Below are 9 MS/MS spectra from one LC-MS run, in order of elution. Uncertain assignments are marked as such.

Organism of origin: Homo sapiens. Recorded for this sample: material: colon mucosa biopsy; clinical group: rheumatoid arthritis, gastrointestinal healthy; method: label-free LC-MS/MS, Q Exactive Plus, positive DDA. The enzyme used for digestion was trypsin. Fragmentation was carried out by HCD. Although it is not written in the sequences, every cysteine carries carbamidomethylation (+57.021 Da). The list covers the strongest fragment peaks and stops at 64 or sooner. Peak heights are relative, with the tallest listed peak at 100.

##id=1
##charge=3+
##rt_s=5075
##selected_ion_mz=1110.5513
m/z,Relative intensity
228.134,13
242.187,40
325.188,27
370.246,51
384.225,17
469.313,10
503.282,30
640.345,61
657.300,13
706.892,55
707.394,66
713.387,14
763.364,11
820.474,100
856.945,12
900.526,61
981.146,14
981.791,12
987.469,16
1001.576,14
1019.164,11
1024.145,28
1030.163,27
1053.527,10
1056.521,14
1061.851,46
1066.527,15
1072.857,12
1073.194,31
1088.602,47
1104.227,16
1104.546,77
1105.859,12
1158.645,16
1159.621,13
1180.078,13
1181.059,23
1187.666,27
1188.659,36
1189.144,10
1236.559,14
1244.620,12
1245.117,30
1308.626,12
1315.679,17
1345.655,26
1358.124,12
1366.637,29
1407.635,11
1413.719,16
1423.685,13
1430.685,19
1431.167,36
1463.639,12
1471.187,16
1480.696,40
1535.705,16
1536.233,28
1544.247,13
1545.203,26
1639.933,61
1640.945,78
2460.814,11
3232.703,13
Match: LKQVEDEKNSFREQLEEEEEAKHNLEK as its M+1 isotope, 55% / LKQVEDEKN[+0.9840]SFREQLEEEEEAKHNLEK, 20% / LKQVEDEKNSFREQ[+0.9840]LEEEEEAKHNLEK, 15%
Source protein: Myosin-9 (MYH9, P35579); Observed mass: 3328.632 Da (M+1 peak)
Peak assignments (first sequence): 1104.546 is precursor-NH3^3, 640.345 is y5, 370.246 is b3, 242.187 is b2, 503.282 is y4, 1181.059 is b19^2, 1430.685 is y23^2, 1471.187 is y24-H2O^2, 1535.705 is y25-NH3^2, 1104.227 is precursor-H2O^3, 1236.559 is b20-H2O^2, 713.387 is b6, 1544.247 is y25^2, 1180.078 is y19^2, 1308.626 is y21^2, 469.313 is b4

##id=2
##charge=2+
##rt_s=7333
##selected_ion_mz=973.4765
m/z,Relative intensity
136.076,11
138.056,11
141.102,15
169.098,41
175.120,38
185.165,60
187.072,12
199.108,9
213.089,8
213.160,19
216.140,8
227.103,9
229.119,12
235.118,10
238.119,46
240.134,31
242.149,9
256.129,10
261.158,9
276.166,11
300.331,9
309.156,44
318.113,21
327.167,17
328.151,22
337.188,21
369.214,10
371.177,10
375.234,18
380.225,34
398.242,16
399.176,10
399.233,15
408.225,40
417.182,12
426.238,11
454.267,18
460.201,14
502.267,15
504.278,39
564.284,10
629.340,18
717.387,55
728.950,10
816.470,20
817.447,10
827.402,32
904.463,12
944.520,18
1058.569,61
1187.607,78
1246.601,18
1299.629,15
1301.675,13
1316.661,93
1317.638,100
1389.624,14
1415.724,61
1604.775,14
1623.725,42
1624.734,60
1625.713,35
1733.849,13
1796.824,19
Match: VLEGMVEENQVNVEVTR as its M+1 isotope, 90%
Molecular formula: C81H137N23O30S; Bond coverage: 12 of 16; Source protein: Desmoglein-2 (DSG2, Q14126); Observed mass: 1944.938 Da (M+1 peak)
Peak assignments: 1316.661 is y11, 1187.607 is y10, 1415.724 is y12, 1058.569 is y9, 185.165 is a2, 717.387 is y6, 504.278 is y4, 175.120 is y1, 318.113 is EGM internal, 816.470 is y7, 213.160 is b2, 629.340 is b6, 375.234 is y3, 944.520 is y8, 1299.629 is y11-NH3, 417.182 is EGMV internal, 276.166 is y2

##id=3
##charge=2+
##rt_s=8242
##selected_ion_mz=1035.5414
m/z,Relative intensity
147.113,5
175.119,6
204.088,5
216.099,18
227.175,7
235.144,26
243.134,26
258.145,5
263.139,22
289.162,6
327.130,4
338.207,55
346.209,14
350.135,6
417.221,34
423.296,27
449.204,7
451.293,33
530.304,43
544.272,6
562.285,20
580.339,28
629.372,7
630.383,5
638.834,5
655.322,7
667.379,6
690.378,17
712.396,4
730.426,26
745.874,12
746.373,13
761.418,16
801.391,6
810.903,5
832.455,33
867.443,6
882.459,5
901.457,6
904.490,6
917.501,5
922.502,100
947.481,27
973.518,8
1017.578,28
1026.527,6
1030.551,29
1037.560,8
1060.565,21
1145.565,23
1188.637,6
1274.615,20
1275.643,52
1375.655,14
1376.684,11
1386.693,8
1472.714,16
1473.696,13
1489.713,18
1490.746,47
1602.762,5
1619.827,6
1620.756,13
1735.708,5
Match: [-17.0265]-QLLLESQSQLDAAKSEAQK, 99%
Molecular formula: C88H148N24O33; Bond coverage: 13 of 18; Source protein: Ribosome-binding protein 1 (RRBP1, Q9P2E9); Observed mass: 2069.068 Da
Peak assignments: 338.207 is b3, 1275.643 is y12, 1490.746 is y14, 451.293 is b4, 832.455 is y8, 580.339 is b5, 947.481 is y9, 423.296 is a4, 243.134 is LE internal, 1060.565 is y10, 562.285 is y5, 216.099 is SQ internal, 690.378 is y6, 761.418 is y7, 346.209 is y3, 746.373 is y14^2 iso1, 745.874 is y14^2, 1386.693 is y13-NH3, 227.175 is LL internal, 1026.527 is precursor-H2O^2, 801.391 is y15-H2O^2, 544.272 is y5-H2O, 1188.637 is y11, 147.113 is y1, 258.145 is y2-NH3, 882.459 is b8, 1602.762 is y15-NH3

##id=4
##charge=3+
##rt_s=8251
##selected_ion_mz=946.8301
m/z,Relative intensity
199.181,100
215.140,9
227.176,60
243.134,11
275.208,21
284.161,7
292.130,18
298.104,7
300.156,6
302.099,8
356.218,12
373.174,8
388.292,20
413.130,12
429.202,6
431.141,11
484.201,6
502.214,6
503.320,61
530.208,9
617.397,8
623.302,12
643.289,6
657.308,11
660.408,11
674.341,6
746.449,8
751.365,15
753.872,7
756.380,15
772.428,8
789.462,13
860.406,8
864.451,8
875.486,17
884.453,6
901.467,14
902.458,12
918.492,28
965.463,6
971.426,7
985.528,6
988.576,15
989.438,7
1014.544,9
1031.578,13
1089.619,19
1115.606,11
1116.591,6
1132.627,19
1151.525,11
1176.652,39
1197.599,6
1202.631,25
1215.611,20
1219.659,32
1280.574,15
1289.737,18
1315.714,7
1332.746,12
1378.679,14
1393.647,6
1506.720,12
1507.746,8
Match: LLEGEDVKTTEYQLSTLEER[+0.9840]DIKK, 99%
Molecular formula: C123H204N30O46; Bond coverage: 16 of 23; Source protein: Keratin, type I cytoskeletal 20 (KRT20, P35900); Observed mass: 2837.468 Da
Peak assignments: 199.181 is a2, 503.320 is y4, 227.176 is b2, 1219.659 is y10, 918.492 is y7, 1202.631 is y10-NH3, 275.208 is y2, 388.292 is y3, 1215.611 is b11, 1132.627 is y9, 292.130 is YQ internal, 756.380 is b7, 1378.679 is b12, 901.467 is y7-NH3, 1031.578 is y8, 356.218 is b3, 1506.720 is b13, 1332.746 is y11, 243.134 is LE internal, 657.308 is b6, 431.141 is EGED internal, 1115.606 is y9-NH3, 660.408 is y5, 215.140 is TL internal, 1014.544 is y8-NH3, 772.428 is y6-NH3, 302.099 is GED internal, 753.872 is b13^2, 1315.714 is y11-NH3, 300.156 is LEG internal, 429.202 is LEGE internal, 985.528 is b9, 1197.599 is b11-H2O

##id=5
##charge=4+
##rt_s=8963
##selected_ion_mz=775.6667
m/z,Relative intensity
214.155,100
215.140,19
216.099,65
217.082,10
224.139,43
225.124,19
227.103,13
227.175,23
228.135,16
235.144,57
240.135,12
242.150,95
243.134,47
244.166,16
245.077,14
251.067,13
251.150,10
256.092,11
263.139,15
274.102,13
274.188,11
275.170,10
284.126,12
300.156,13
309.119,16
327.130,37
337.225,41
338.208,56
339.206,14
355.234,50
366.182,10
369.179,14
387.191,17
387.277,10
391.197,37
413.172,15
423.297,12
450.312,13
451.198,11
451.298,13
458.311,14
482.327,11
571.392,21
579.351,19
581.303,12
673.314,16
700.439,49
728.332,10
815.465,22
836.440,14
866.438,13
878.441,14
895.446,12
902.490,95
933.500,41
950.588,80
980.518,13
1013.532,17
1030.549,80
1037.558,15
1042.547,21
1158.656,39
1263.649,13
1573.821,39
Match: QLLLESQSQLDAAKSEAQKQSDELALVR as its M+1 isotope, 90%
Molecular formula: C131H224N38O48; Bond coverage: 12 of 27; Source protein: Ribosome-binding protein 1 (RRBP1, Q9P2E9); Observed mass: 3098.638 Da (M+1 peak)
Peak assignments: 214.155 is a2, 902.490 is y8, 242.150 is b2, 1030.549 is y9, 216.099 is SQ internal, 338.208 is b3-NH3, 355.234 is b3, 700.439 is y6, 243.134 is LE internal, 224.139 is b2-H2O, 337.225 is b3-H2O, 1158.656 is y10, 1573.821 is y14, 227.175 is LL internal, 815.465 is y7, 571.392 is y5, 225.124 is b2-NH3, 215.140 is LE-CO internal, 579.351 is b5-H2O, 1013.532 is y9-NH3, 458.311 is y4, 245.077 is DE internal, 450.312 is b4-H2O, 451.298 is b4-NH3, 300.156 is LDA internal, 274.188 is y2, 387.277 is y3, 217.082 is ES internal

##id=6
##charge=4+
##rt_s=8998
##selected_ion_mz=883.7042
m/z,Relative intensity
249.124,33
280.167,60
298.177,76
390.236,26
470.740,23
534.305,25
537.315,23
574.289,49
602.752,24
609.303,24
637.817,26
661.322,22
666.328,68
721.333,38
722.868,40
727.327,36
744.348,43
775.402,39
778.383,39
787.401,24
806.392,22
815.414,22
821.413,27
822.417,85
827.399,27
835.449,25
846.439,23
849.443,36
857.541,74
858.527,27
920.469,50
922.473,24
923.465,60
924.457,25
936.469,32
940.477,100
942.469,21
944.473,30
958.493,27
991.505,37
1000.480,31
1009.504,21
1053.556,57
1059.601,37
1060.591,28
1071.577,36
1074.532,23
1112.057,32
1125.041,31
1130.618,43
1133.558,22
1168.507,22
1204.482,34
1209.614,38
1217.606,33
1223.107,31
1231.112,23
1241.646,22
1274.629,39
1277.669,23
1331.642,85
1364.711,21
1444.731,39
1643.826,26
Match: LATQSNEITIPVTFESR[+0.9840]AQLGGPEAAKSDETAAK, 75% / LATQSNEITIPVTFESRAQ[+0.9840]LGGPEAAKSDETAAK, 15%
Source protein: Heat shock protein beta-1 (HSPB1, P04792); Observed mass: 3530.788 Da
Peak assignments (first sequence): 940.477 is b9-H2O, 822.417 is y17^2, 1331.642 is y14, 298.177 is PVT internal, 666.328 is y14^2, 280.167 is PVT-H2O internal, 1053.556 is b10-H2O, 920.469 is y9, 574.289 is PVTFE internal, 744.348 is b7, 722.868 is y15^2, 778.383 is y16-NH3^2, 1444.731 is y15, 1274.629 is y13, 721.333 is y7, 991.505 is y10, 1071.577 is b10, 849.443 is y8, 727.327 is b7-NH3, 1217.606 is y12, 249.124 is TF internal, 936.469 is b17-NH3^2, 1000.480 is y20-NH3^2, 944.473 is y19^2, 958.493 is b9, 1643.826 is y17, 637.817 is y13^2, 390.236 is y4, 609.303 is y12^2, 1231.112 is y24^2, 661.322 is PVTFES internal

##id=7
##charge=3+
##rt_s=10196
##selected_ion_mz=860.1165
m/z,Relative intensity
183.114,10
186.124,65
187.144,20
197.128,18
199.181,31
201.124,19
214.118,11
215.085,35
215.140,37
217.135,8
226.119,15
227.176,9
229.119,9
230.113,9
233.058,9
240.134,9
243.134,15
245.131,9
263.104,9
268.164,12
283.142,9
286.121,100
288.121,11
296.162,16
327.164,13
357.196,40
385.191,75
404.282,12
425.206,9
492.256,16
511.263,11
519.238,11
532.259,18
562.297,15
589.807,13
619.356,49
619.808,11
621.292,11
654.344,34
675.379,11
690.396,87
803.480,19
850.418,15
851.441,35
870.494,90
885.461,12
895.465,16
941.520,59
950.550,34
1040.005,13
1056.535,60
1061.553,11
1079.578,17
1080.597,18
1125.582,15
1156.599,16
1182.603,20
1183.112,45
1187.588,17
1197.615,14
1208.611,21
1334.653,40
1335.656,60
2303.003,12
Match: NVDTNQDRLVTLEEFLASTQRK as its M+1 isotope, 35% / NVDTN[+0.9840]QDRLVTLEEFLASTQRK, 30% / NVDTNQ[+0.9840]DRLVTLEEFLASTQRK, 20%
Source protein: Nucleobindin-1 (NUCB1, Q02818); Observed mass: 2577.328 Da (M+1 peak)
Peak assignments (first sequence): 690.396 is y6, 186.124 is a2, 619.356 is y5, 1183.112 is y20^2 iso1, 950.550 is y8, 1208.611 is y10, 1182.603 is y20^2, 803.480 is y7, 1079.578 is y9, 1061.553 is y9-H2O, 619.808 is b11-H2O^2, 214.118 is b2

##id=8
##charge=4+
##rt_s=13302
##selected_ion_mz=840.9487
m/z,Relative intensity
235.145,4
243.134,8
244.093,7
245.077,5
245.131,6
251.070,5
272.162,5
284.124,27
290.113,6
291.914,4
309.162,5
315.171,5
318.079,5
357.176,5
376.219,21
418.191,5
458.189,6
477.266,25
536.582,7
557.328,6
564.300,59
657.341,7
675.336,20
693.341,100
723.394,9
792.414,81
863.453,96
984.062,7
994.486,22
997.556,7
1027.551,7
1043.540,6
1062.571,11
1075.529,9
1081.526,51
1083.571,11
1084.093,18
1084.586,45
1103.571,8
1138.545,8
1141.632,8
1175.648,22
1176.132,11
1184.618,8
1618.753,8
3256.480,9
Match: ILDQSEAEKARKELLELEALSMAVESTGTAK, 90%
Molecular formula: C143H246N38O52S; Bond coverage: 10 of 30; Source protein: Major vault protein (MVP, Q14764); Observed mass: 3359.766 Da
Peak assignments: 693.341 is y7, 863.453 is y9, 792.414 is y8, 564.300 is y6, 1081.526 is y11, 1084.586 is b19^2 iso1, 477.266 is y5, 1175.648 is b21-NH3^2, 994.486 is y10, 376.219 is y4, 675.336 is y7-H2O, 1084.093 is b19^2, 243.134 is EL internal, 984.062 is b17^2, 244.093 is DQ internal, 357.176 is LDQ internal, 272.162 is ALS internal

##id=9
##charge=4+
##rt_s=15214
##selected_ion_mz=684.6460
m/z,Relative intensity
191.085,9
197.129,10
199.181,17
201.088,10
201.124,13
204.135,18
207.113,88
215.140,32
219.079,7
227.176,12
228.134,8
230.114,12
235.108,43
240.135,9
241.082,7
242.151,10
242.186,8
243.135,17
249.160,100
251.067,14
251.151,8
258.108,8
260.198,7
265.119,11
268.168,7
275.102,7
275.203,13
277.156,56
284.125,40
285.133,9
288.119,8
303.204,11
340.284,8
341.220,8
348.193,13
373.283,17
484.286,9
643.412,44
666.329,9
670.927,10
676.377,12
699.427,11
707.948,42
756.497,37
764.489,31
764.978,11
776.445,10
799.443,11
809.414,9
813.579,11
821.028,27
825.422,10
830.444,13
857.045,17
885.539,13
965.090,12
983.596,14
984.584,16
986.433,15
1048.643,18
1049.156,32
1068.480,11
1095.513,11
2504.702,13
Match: LYAYEPADTALLLDNMKKALKLLK, 90%
Molecular formula: C127H211N29O35S; Bond coverage: 8 of 23; Source protein: Anterior gradient protein 2 homolog (AGR2, O95994); Observed mass: 2734.555 Da
Peak assignments: 249.160 is a2, 277.156 is b2, 707.948 is y12^2, 284.125 is PAD internal, 764.489 is y13^2, 821.028 is y14^2, 1048.643 is y19^2, 373.283 is y3, 348.193 is b3, 1095.513 is b10, 699.427 is y19^3, 242.186 is y2-H2O, 288.119 is ADT internal, 260.198 is y2